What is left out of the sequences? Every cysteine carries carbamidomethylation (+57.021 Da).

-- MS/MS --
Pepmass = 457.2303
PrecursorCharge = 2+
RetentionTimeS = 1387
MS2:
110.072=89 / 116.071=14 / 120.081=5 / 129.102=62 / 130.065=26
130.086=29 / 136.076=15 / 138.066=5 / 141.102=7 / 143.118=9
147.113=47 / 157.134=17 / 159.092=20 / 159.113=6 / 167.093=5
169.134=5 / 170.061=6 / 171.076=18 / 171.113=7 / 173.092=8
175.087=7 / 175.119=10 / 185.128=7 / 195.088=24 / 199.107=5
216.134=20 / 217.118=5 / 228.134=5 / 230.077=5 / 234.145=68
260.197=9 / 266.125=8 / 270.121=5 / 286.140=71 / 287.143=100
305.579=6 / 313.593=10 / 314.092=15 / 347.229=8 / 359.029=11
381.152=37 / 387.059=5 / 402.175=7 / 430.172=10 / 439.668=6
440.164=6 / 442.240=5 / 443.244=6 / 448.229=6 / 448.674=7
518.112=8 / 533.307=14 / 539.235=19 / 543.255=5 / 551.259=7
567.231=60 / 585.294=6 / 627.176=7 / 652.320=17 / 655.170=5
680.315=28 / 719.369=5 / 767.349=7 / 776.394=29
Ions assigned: 147.113 -> y1+ +K, 234.145 -> y2+ +S, 347.229 -> y3+ +I, 533.307 -> y4+ +W, 719.369 -> y6+ +AD, 776.394 -> y7+ +G, 195.088 -> b2+ +HG, 266.125 -> b3+ +A, 381.152 -> b4+ +D, 567.231 -> b5+ +W, 680.315 -> b6+ +I, 767.349 -> b7+ +S, 129.102 -> y1-H2O+, 130.086 -> y1-NH3+, 216.134 -> y2-H2O+, 217.118 -> y2-NH3+, 167.093 -> a2+, 539.235 -> a5+, 652.320 -> a6+, 448.229 -> precursor-H2O++, 430.172 -> internal-GADW, 110.072 -> immonium H, 159.092 -> immonium W
Interpretation: HGADWISK
Confidence: 99%
Modified residues: none
Molecular formula: C41H60N12O12
Calculated mass: 912.4454 Da
Matched intensity: 56%
Cleavages seen: 7 of 7
From protein: Eukaryotic translation initiation factor 2b (A0A0F7SET3)
Residues: 164-171
Protein's organism: Phaffia rhodozyma
Residues the ladder does not order: none

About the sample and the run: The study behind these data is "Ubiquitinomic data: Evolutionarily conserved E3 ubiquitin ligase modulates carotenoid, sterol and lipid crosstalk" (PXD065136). The origin of the sample is Phaffia rhodozyma. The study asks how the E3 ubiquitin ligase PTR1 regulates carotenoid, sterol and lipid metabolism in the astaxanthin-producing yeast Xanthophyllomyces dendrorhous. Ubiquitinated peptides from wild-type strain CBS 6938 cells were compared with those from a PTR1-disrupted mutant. The sample: strain: CBS 6938; material: cells; time: 12 h culture; extract: K-ε-GG ubiquitin remnant peptide enrichment. Digestion enzyme: trypsin. MS instrument: Q Exactive HF-X | fragmentation: HCD.